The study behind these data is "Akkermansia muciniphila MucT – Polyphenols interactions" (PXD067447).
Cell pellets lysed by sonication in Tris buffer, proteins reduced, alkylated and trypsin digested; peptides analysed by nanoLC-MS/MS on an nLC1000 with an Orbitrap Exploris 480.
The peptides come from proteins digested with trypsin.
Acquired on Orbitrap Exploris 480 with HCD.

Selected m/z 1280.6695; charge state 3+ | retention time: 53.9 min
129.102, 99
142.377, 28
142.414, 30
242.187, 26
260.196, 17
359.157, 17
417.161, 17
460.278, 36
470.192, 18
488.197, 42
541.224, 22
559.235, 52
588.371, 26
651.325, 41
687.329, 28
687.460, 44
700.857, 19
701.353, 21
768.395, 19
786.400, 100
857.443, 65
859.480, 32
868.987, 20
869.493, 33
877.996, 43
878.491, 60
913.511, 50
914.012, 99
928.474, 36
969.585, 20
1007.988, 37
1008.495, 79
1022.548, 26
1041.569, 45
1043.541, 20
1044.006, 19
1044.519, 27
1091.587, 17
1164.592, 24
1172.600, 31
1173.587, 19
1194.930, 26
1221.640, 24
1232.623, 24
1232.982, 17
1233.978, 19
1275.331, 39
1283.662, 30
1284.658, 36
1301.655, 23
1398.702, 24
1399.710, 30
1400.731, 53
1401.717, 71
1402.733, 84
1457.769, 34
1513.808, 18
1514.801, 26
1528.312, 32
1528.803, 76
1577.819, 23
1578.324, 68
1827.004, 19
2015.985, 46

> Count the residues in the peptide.
35 residues long.

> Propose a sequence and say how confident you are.
AATDEAKVAALMEVLKLAPQEYVDNFYGDVKAEIK
Conf.: very high

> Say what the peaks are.
y1-18 129.10, y2-18 242.19, y2 260.20, b4 359.16, ATDE internal 417.16, y4 460.28, b5-18 470.19, b5 488.20, b6-18 541.22, b6 559.24, y5 588.37, b13^2+ 651.33, b7 687.33, b14^2+ 700.86, b14^2+ isotope 701.35, b8-18 768.40, b8 786.40, b9 857.44, y8 859.48, b17-18^2+ 868.99, b17-17^2+ 869.49, b17^2+ 878.00, b17^2+ isotope 878.49, b18^2+ 913.51, b18^2+ isotope 914.01, b10 928.47, y17^2+ 1007.99, y17^2+ isotope 1008.50, y9 1022.55, b11 1041.57, b12 1172.60, b23^2+ 1221.64, y11 1283.66, y11 isotope 1284.66, b13 1301.66, y12 1398.70, y12 isotope 1399.71, b14 1400.73, b15 1513.81, b15 isotope 1514.80

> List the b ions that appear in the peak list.
b4, b5, b6, b7, b8, b9, b10, b11, b12, b13, b14, b15, b17, b18 and b23.

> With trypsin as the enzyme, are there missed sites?
3, namely after K7, K16 and K31.

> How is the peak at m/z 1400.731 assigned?
At m/z 1400.731: b14, corresponding to the first 14 residues (AATDEAKVAALMEV), charge 1+.